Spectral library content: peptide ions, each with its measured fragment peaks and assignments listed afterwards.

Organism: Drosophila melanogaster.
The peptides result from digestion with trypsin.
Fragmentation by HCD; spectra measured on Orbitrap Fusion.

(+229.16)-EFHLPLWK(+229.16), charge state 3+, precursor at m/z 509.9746
{120.081, 6%} = immonium F
{159.092, 6%} = immonium W
{173.149, 2%}
{175.108, 3%}
{175.119, 3%}
{183.149, 36%} = int LP-CO
{211.144, 15%} = int LP
{230.170, 27%} = cleaved tag
{267.128, 3%}
{273.168, 3%} = y2-NH3++
{308.176, 53%}
{322.173, 31%} = b3++
{329.238, 3%}
{331.217, 5%} = a1
{359.212, 36%} = b1
{364.717, 4%}
{376.275, 51%} = y1
{378.715, 6%} = b4++
{386.749, 8%} = y4++
{400.275, 10%}
{414.291, 4%}
{444.265, 2%}
{444.301, 2%}
{452.224, 2%}
{469.251, 24%}
{472.296, 9%}
{473.328, 7%}
{478.286, 14%} = a2
{501.322, 3%}
{506.280, 79%} = b2
{529.318, 31%}
{533.249, 14%}
{547.344, 11%}
{548.323, 3%}
{561.352, 3%}
{562.354, 100%} = y2
{571.364, 4%}
{577.354, 5%}
{582.335, 9%}
{599.351, 3%}
{614.406, 4%}
{615.344, 36%} = a3
{618.378, 3%}
{642.402, 27%}
{643.339, 89%} = b3
{646.332, 3%}
{657.377, 3%}
{675.438, 36%} = y3
{693.365, 3%}
{703.432, 3%}
{710.393, 6%}
{713.417, 8%}
{728.428, 6%} = a4
{731.429, 10%}
{743.428, 3%}
{755.485, 12%}
{756.423, 16%} = b4
{772.491, 49%} = y4
{774.392, 3%}
{789.398, 4%}
{816.517, 3%}
{844.512, 3%}
{874.524, 2%}
{883.544, 6%}
ID confidence: very strong

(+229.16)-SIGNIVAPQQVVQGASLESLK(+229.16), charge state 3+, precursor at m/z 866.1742
{120.081, 2%}
{175.119, 2%}
{186.087, 3%} = int QG
{198.123, 3%} = int PQ-CO
{200.139, 3%} = int NI-CO
{226.118, 27%} = int PQ
{228.134, 6%} = int NI
{228.154, 3%}
{230.170, 27%} = cleaved tag
{240.097, 3%}
{243.144, 11%}
{247.196, 2%}
{248.180, 3%}
{257.124, 6%} = int QQ
{285.155, 3%} = int IGN
{297.155, 2%} = int APQ
{314.181, 3%}
{317.201, 6%} = b1
{326.181, 3%}
{337.150, 5%}
{354.176, 47%} = int PQQ
{357.719, 3%}
{376.275, 38%} = y1
{407.254, 4%}
{425.213, 7%} = int APQQ
{425.249, 5%}
{430.285, 6%} = b2
{436.218, 3%}
{442.772, 2%}
{447.312, 3%}
{453.244, 17%} = int PQQV
{487.307, 4%} = b3
{489.358, 14%} = y2
{524.281, 4%}
{552.312, 4%} = int PQQVV
{573.355, 2%} = a4
{576.390, 30%} = y3
{601.349, 33%} = b4
{619.357, 5%}
{619.858, 6%}
{631.434, 2%}
{668.891, 4%}
{669.391, 5%}
{686.438, 15%} = a5
{705.433, 25%} = y4
{714.433, 45%} = b5
{785.506, 4%} = a6
{813.501, 64%} = b6
{818.517, 13%} = y5
{856.544, 5%} = a7
{883.538, 4%}
{884.538, 100%} = b7
{905.548, 17%} = y6
{976.586, 7%} = y7
{1033.606, 25%} = y8
{1109.649, 6%} = b9
{1143.656, 2%} = y9-H2O
{1144.641, 6%} = y9-NH3
{1161.664, 10%} = y9
{1237.706, 4%} = b10
{1260.732, 9%} = y10
{1336.771, 3%} = b11
{1360.803, 2%}
{1486.868, 2%}
ID confidence: very strong

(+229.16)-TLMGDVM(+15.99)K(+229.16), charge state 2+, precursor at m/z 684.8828
{173.149, 1%}
{175.119, 2%}
{176.159, 2%}
{186.153, 1%}
{188.159, 2%}
{230.170, 25%} = cleaved tag
{248.180, 2%}
{260.204, 2%}
{273.212, 3%}
{287.191, 3%}
{288.235, 2%}
{301.243, 4%}
{303.222, 4%} = a1
{331.217, 11%} = b1
{359.028, 2%}
{372.280, 1%}
{376.275, 9%} = y1
{416.306, 3%} = a2
{426.290, 1%} = b2-H2O
{444.301, 11%} = b2
{459.312, 7%} = y2-CH4SO
{463.307, 2%}
{547.347, 1%} = a3
{558.380, 11%} = y3-CH4SO
{575.342, 7%} = b3
{616.874, 1%}
{622.378, 2%} = y3
{630.870, 2%}
{632.364, 3%} = b4
{634.352, 1%}
{643.880, 3%}
{652.383, 4%}
{652.885, 100%} = parent-CH4SO++
{673.407, 2%} = y4-CH4SO
{675.405, 1%}
{675.878, 1%} = parent-H2O++
{677.372, 3%}
{717.397, 2%}
{719.395, 3%} = y4-H2O
{730.428, 8%} = y5-CH4SO
{747.389, 21%} = b5
{794.426, 1%} = y5
{818.463, 14%} = a6
{846.458, 6%} = b6
{861.469, 8%} = y6-CH4SO
{925.468, 1%} = y6
{929.495, 2%} = b7-CH4SO
{947.506, 2%}
{974.553, 7%} = y7-CH4SO
{990.510, 2%}
{1075.599, 5%}
{1129.624, 1%}
{1146.637, 6%}
{1147.636, 12%}
{1149.644, 15%}
{1210.630, 1%}
{1211.626, 2%}
{1213.636, 2%}
ID confidence: very strong

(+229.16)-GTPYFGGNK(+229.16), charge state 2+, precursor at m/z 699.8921
{136.076, 2%} = immonium Y
{173.150, 2%}
{175.156, 2%}
{176.160, 4%}
{186.153, 3%}
{188.160, 7%}
{229.167, 2%}
{230.170, 100%} = cleaved tag
{233.128, 11%} = int PY-CO
{259.197, 8%} = a1
{261.123, 8%} = int PY
{287.192, 35%} = b1
{313.244, 3%}
{316.218, 6%}
{330.270, 3%}
{344.213, 20%}
{344.249, 3%}
{360.244, 60%} = a2
{370.229, 5%} = b2-H2O
{376.276, 23%} = y1
{388.239, 71%} = b2
{408.192, 2%} = int PYF
{423.292, 2%}
{441.266, 4%}
{447.233, 2%}
{467.282, 3%} = b3-H2O
{473.292, 3%} = y2-NH3
{490.319, 11%} = y2
{506.277, 3%} = y7++
{547.341, 17%} = y3
{594.303, 2%}
{604.362, 51%} = y4
{620.361, 18%} = a4
{648.356, 23%} = b4
{651.409, 2%}
{654.288, 2%}
{677.382, 2%}
{677.881, 19%}
{690.889, 15%} = parent-H2O++
{751.431, 40%} = y5
{767.430, 14%} = a5
{782.384, 2%}
{795.425, 13%} = b5
{852.447, 7%} = b6
{853.414, 3%}
{854.421, 7%}
{856.429, 5%}
{909.468, 5%} = b7
{914.495, 12%} = y6
{994.523, 2%} = y7-NH3
{995.519, 3%} = a8
{1011.548, 54%} = y7
{1023.511, 6%} = b8
{1024.498, 5%}
{1041.522, 8%}
{1112.595, 4%} = y8
{1169.617, 7%}
{1196.629, 2%}
{1197.628, 3%}
{1199.635, 2%}
{1223.640, 5%}
{1240.655, 13%}
{1241.654, 29%}
{1243.661, 19%}
ID confidence: very strong